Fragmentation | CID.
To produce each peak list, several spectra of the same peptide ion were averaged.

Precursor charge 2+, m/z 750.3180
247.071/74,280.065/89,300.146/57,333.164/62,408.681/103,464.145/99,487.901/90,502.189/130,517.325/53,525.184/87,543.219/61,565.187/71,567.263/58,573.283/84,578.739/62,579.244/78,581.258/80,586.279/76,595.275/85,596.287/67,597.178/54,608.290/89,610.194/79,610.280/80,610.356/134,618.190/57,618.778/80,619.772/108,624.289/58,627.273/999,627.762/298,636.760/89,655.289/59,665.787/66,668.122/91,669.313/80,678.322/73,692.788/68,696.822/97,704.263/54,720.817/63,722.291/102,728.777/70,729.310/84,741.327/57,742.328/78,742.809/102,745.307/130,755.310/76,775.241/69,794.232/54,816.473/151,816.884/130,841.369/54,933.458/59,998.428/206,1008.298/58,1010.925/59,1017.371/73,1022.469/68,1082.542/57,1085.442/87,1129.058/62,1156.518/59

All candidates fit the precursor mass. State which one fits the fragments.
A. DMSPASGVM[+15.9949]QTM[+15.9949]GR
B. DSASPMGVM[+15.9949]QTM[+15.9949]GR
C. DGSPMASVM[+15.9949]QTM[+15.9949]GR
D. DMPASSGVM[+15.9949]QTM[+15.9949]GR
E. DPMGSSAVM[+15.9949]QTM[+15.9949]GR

Answer: D
For the b and y ions, the match counts are 8 for A, 4 for B, 4 for C, 12 for D and 6 for E.

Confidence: 99%
Ion assignments:
247.071,b2
502.189,b5
543.219,y10(2+)
578.739,y11(2+)
579.244,y11(2+) iso1
595.275,y12-CH4SO(2+)
608.290,y5
618.778,y12-NH3(2+)
627.273,y12(2+)
692.788,y13(2+)
741.327,p-H2O(2+)
745.307,b8
755.310,y6
998.428,y9
1085.442,y10
1156.518,y11